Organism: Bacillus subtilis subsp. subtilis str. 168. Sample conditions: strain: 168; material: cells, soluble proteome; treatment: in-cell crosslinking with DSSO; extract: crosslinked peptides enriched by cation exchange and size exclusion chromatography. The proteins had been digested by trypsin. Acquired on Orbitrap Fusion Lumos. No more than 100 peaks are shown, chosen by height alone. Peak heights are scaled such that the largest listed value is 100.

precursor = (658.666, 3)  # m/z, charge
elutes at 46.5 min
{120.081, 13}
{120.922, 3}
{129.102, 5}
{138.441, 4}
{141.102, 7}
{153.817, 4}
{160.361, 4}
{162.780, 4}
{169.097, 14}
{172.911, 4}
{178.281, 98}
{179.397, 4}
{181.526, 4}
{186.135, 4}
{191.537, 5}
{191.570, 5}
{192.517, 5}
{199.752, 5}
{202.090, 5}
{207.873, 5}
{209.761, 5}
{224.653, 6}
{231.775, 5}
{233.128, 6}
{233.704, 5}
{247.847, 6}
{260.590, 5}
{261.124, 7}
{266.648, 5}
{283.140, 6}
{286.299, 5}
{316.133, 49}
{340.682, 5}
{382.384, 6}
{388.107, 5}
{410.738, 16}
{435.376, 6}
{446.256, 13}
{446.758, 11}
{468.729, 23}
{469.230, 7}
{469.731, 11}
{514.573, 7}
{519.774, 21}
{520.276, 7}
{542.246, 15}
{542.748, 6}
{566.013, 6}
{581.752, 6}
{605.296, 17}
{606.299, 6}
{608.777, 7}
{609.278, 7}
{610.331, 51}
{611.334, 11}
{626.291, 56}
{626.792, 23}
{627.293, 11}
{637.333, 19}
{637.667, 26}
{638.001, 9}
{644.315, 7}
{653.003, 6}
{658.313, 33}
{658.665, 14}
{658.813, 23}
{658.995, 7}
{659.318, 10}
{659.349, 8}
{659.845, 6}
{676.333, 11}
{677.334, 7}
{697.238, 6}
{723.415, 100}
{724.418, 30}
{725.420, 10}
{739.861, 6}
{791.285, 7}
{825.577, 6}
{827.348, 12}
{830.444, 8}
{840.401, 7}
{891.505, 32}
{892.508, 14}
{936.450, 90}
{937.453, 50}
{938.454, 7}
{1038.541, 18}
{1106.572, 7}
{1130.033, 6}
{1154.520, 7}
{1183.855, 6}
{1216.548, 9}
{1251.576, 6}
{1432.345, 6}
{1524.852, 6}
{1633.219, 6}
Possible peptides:
1) RLAGPDIPAM[Oxidation]PYAPTMEK 0.90
Matched intensity: 64%; Backbone bonds with an ion: 7 of 17; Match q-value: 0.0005; Observed mass: 1972.976 Da; Order not fixed by the main ion series: R1-D6, P11-Y12, P14-K18
Matched peaks: 129.102 = y1-H2O; 141.102 = internal PA-CO; 169.097 = internal PA; 233.128 = internal PY-CO; 261.124 = internal PY; 316.133 = internal PAM[Oxidation]; 410.738 = b8^2; 446.256 = b9^2; 446.758 = b9^2 isotope; 468.729 = y8^2; 469.230 = y8^2 isotope; 519.774 = b10^2; 520.276 = b10^2 isotope; 542.246 = y9^2; 542.748 = y9^2 isotope; 605.296 = y5; 606.299 = y5 isotope; 610.331 = b6; 611.334 = b6 isotope; 626.291 = y11^2; 626.792 = y11^2 isotope; 627.293 = y11^2 2nd isotope; 637.333 = prec-CH4SO^3; 637.667 = prec-CH4SO^3 isotope; 638.001 = prec-CH4SO^3 2nd isotope; 658.665 = prec^3; 658.995 = prec^3 isotope; 676.333 = y6; 677.334 = y6 isotope; 723.415 = b7; 724.418 = b7 isotope; 725.420 = b7 2nd isotope; 891.505 = b9; 892.508 = b9 isotope; 936.450 = y8; 937.453 = y8 isotope; 938.454 = y8 2nd isotope; 1038.541 = b10; 1154.520 = y10; 1251.576 = y11